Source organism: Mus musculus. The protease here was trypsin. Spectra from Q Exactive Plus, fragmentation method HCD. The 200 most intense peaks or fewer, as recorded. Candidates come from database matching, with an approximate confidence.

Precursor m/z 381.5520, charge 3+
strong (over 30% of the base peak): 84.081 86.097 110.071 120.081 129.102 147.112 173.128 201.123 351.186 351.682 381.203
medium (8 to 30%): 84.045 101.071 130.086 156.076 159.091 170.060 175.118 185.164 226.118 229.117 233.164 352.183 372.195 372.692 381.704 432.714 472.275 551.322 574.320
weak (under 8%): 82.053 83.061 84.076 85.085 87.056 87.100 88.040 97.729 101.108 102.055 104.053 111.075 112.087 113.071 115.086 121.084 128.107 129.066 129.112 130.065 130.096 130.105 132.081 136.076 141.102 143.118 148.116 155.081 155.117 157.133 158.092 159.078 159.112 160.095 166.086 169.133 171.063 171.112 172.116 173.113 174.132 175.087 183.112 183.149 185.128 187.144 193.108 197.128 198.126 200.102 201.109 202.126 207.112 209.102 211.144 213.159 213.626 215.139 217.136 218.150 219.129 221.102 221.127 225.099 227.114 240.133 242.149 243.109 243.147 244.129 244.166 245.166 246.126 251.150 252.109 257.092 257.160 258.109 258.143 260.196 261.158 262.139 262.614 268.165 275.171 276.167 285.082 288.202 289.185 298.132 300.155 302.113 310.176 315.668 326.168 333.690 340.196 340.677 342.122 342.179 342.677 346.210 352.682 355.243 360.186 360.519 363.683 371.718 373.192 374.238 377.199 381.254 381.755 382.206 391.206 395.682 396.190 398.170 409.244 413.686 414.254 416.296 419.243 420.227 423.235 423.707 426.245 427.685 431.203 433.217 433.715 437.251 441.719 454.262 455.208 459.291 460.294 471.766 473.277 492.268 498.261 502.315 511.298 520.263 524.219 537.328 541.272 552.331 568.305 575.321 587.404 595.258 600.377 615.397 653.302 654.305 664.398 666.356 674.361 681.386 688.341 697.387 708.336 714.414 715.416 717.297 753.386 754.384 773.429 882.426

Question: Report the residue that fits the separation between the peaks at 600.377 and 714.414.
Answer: A gap of 114.037 fits asparagine (N), residue mass 114.043.

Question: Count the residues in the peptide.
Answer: Number of residues: 10.

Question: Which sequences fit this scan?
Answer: SIDLNKPIDK [confident]

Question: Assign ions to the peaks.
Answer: y1 +K = 147.112, y2 +D = 262.139, y4 +PI = 472.275, y5 +K = 600.377, y6 +N = 714.414, y7²⁺ +L = 414.254, y8²⁺ +D = 471.766, b2 +SI = 201.123, y1-H2O = 129.102, y1-NH3 = 130.086, y2-H2O = 244.129, y4-H2O = 454.262, y6-NH3 = 697.387, b2-H2O = 183.112, a2 = 173.128, int PID = 326.168, int NKP = 340.196, immonium K-NH3 = 84.081, immonium L/I = 86.097, immonium N = 87.056, immonium D = 88.040, immonium K = 101.108, immonium K-NH3 13C = 85.085, immonium L/I 13C = 87.100, y1 13C = 148.116, a2 13C = 174.132, b2 13C = 202.126, y4 13C = 473.277, y6 13C = 715.416
Apparently also in the isolation window: HM(ox)GLFDHAAK/3 at m/z 381.52, with y2 = 218.150, y3 = 289.185, b3 = 342.122, y4 = 426.245, b4 = 455.208, y5 = 541.272, y6 = 688.341, b6 = 717.297